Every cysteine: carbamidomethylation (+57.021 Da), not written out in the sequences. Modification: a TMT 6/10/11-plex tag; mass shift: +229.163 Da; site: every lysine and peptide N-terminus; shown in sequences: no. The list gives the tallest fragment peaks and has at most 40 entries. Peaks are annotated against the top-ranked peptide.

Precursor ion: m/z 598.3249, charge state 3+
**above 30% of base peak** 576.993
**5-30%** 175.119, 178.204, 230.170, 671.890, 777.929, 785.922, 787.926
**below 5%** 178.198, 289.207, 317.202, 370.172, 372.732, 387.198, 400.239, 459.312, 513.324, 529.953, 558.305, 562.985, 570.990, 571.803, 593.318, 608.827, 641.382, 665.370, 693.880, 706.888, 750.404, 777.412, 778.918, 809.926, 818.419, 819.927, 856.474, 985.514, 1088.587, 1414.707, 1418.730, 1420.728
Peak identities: {"y1": 175.119, "whole tag": 230.170, "a1": 289.207, "b1": 317.202, "y3-NH3": 370.172, "y4 2+": 372.732, "y3": 387.198, "b2-CH4SO": 400.239, "b3-CH4SO": 513.324, "p-CH4SO 3+": 576.993, "y8 2+": 608.827, "b4-CH4SO": 641.382, "y9 2+": 665.370, "b10 2+": 809.926, "y5-NH3": 856.474, "b7-CH4SO": 985.514, "y7": 1088.587}
Assignment: SM[+15.9949]IQSQEKPDR (90%)
Modifications: oxidation on M2 | Precursor error: -1.5 ppm | Bonds covered: 7 of 10 | Observed mass: 1791.953 Da | Cleavage: one end was not made by the enzyme | Order not shown by the fragments: S5-E7, P9-D10

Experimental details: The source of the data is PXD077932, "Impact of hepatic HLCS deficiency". Material from Mus musculus was analysed. Recorded for this sample: run type: fraction series; material: liver; genotype: Hlcs floxed; time: 24 h fasted; tmt mix: eGFP-injected control and iCre-injected Hlcs liver knockout; fraction: 16. Protein digestion was performed with trypsin. Data were collected with HCD fragmentation on Orbitrap Fusion Lumos.